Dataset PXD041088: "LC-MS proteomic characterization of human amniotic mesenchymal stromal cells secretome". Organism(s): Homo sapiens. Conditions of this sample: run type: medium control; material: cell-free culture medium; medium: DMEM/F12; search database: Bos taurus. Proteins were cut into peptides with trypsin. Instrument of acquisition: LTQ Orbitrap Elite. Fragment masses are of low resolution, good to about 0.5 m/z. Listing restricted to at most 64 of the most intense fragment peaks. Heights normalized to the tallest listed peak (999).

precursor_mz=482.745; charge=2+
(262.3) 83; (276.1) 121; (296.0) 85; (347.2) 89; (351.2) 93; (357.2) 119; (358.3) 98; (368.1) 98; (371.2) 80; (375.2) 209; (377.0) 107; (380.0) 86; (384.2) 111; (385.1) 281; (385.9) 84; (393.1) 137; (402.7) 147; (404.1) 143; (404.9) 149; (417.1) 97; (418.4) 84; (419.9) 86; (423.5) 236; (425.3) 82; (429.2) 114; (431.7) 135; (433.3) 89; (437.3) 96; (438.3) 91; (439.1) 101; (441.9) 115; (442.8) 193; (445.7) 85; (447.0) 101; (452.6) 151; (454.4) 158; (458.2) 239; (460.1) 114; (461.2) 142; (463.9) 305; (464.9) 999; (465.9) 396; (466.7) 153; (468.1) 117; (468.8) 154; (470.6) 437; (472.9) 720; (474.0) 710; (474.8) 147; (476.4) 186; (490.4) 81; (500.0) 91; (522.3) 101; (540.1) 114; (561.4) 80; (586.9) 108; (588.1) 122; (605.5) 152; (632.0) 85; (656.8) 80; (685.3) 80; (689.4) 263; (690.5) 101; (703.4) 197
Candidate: FNDNLVSR
Estimated probability: 0.60
Other candidates: FQQAIDSR 0.10
More than one peptide fits the precursor and some of the fragments.
Peak labels for the leading candidate: 262.3 (y2 or b2); 377.0 (b3); 703.4 (y6 or b6)